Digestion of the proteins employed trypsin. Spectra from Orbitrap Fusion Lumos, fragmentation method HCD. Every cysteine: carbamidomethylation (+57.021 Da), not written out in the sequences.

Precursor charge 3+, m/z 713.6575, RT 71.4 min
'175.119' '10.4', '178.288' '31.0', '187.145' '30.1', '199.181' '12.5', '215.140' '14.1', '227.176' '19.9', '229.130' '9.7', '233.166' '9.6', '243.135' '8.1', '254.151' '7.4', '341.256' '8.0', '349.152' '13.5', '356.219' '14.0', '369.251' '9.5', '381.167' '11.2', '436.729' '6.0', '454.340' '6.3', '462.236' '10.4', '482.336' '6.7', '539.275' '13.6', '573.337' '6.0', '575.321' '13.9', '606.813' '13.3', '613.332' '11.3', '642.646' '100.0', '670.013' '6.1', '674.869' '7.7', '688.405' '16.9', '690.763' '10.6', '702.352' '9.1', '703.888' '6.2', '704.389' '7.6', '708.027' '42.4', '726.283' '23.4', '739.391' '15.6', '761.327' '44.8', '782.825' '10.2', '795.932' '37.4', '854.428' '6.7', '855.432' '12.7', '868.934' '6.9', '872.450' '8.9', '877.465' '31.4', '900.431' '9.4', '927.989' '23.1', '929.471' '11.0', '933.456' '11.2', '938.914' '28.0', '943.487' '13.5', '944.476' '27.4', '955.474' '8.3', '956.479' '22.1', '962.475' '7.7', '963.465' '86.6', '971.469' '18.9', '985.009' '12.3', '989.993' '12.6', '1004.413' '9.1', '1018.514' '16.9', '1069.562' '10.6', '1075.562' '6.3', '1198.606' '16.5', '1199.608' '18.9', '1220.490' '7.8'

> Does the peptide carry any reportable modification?
No modifications to list.

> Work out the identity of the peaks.
761.327: y6+, 726.283: y12++, 688.405: b6+, 575.321: b5+, 349.152: b3+, 381.167: y6++, 690.763: y11++, 462.236: b4+, 175.119: y1+, 782.825: y13++, 1004.413: y8+, 1220.490: y10+

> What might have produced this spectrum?
GYQLLIACSEDQPDNEMR
Match confidence: 0.99

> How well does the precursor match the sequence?
Calculated m/z 713.6542 implies an error of +4.6 ppm.

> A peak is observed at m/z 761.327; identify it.
The identity of the m/z 761.327 peak is y6+: the last 6 residues (PDNEMR), charge 1+.